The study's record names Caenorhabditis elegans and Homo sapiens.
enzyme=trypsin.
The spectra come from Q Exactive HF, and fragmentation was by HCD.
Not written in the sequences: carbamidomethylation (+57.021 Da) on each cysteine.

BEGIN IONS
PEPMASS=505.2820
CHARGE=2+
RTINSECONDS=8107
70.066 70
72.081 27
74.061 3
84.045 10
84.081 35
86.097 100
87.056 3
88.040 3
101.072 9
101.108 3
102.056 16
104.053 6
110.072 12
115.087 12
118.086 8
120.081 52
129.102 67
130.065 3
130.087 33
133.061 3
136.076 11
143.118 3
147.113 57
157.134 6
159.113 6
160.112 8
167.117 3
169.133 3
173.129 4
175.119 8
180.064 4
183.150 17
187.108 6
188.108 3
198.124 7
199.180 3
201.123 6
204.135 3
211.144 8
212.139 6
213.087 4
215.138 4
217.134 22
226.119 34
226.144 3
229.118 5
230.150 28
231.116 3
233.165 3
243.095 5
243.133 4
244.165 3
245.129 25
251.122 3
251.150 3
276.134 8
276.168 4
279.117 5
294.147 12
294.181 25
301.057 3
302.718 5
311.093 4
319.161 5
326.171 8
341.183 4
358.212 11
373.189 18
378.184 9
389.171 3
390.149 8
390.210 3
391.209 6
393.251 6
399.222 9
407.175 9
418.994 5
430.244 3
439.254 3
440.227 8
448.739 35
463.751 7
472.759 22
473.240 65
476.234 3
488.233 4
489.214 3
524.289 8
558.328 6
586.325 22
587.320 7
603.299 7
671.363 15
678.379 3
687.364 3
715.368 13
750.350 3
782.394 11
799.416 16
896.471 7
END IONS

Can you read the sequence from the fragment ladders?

Precursor m/z 505.2820 at 2+ works out to 1008.549 Da neutral mass.

y series read C-terminus first; origin at water plus a proton (19.018):
y1 147.113: +128.095 = K
y2 294.181: +147.068 = F
y3 393.251: +99.070 = V
y4 524.289: +131.038 = M
y5 671.363: +147.074 = F
y6 799.416: +128.053 = Q
y7 896.471: +97.055 = P
Gap between the last y ion and the whole peptide (MH+): 113.09 = L/I

Peptide: LPQFMVFK | calculated mass: 1008.547 Da. Caveat: nothing in these steps tells L from I.

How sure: 99%
Matched peaks: 86.10 (imm L/I), 70.07 (imm P), 129.10 (y(1)-H2O), 147.11 (y(1)), 120.08 (imm F), 448.74 (y(7) 2+), 84.08 (imm K-NH3), 226.12 (int. PQ), 130.09 (y(1)-NH3), 72.08 (imm V), 294.18 (y(2)), 373.19 (int. PQF), 183.15 (a(2)), 799.42 (y(6)), 671.36 (y(5)), 782.39 (y(6)-NH3), 84.05 (imm Q-NH3), 101.07 (imm Q), 407.18 (int. QFM), 378.18 (int. FMV), 276.13 (int. QF), 211.14 (b(2)), 440.23 (y(7)-NH3 2+), 524.29 (y(4)), 198.12 (int. PQ-CO), 603.30 (int. PQFMV), 896.47 (y(7)), 393.25 (y(3)), 104.05 (imm M), 279.12 (int. FM), 276.17 (y(2)-H2O), 101.11 (imm K), 231.12 (int. MV), 251.12 (int. FM-CO)